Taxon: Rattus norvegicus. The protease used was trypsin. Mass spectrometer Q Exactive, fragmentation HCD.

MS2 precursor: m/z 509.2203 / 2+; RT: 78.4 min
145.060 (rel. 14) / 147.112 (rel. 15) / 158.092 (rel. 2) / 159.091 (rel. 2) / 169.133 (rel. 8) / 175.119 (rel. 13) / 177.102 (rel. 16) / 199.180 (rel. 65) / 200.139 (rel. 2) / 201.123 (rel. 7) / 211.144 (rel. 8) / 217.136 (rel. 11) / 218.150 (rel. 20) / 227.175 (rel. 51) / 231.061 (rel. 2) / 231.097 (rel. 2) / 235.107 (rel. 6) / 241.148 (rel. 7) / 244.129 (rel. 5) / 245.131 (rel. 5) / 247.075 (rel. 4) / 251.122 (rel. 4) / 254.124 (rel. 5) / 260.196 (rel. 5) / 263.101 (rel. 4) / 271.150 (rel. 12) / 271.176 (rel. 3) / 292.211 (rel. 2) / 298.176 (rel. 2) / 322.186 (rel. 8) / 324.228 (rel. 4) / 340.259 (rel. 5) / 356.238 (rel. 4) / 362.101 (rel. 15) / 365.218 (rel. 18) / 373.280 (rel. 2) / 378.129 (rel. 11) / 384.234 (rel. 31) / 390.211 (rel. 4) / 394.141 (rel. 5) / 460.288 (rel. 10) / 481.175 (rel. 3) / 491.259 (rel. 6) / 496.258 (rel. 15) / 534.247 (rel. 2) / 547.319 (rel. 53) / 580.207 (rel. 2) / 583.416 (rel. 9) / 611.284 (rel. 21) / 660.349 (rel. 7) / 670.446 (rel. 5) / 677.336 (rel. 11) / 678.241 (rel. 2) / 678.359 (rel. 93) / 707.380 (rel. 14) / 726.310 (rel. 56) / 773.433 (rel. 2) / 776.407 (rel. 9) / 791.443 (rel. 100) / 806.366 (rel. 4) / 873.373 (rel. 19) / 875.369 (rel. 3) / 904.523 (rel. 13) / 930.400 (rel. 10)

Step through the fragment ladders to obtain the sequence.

The precursor's neutral mass is 1016.426 Da, given m/z 509.2203 and charge 2+.

y series from the C-terminal end, starting value H2O + H+ (19.018):
y1 147.112: +128.094 = K
y2 218.150: +71.038 = A
y3 365.218: +147.068 = F
y4 496.258: +131.040 = M
y5 611.284: +115.026 = D
y6 726.310: +115.026 = D
y7 873.373: +147.063 = F
y8 930.400: +57.027 = G
MH+ - last y ion: 87.03 = S

The sequence assigned to this spectrum is SGFDDMFAK, and its computed mass is 1016.427 Da.

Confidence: 0.99
Peak annotations: b2 145.060; y1 147.112; y2-H2O 200.139; y2-NH3 201.123; y2 218.150; internal DDM 362.101; y3 365.218; internal FDD 378.129; internal DMF 394.141; y4 496.258; y5 611.284; y6 726.310; y7 873.373; y8 930.400
Probably co-isolated: NRLPPEFSPLIIK, 3+, precursor 508.64. Ions: y2 260.196; b2 271.150; y3 373.280; b3 384.234; y5 583.416; y6 670.446; b6 707.380